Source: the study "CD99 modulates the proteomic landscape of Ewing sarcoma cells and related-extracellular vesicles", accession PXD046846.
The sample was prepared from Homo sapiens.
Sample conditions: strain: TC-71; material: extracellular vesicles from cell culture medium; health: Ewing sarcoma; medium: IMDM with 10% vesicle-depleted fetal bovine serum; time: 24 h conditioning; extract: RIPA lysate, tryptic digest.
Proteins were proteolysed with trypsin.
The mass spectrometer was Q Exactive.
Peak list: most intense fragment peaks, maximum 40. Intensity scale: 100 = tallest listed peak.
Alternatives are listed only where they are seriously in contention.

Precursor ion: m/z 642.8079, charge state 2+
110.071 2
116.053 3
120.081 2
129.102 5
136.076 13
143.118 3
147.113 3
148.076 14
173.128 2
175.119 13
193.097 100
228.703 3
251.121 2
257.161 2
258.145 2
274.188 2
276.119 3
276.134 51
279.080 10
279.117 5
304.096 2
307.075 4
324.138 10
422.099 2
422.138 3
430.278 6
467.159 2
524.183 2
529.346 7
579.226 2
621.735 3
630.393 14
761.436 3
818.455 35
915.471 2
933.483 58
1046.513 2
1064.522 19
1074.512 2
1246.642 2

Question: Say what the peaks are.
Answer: y1 = 175.119; y2 = 274.188; y4 = 430.278; y5 = 529.346; y6 = 630.393; y7 = 761.436; y8 = 818.455; y9 = 933.483; y10 = 1064.522; b3 = 467.159; b4 = 524.183; y2-17 = 257.161; y9-18 = 915.471; y10-18 = 1046.513; a1 = 193.097; a2 = 324.138; internal TVG = 258.145; internal MDG = 304.096; immonium Y = 136.076

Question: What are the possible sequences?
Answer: (cam)-YMDGMTVGVVR
How sure: 85%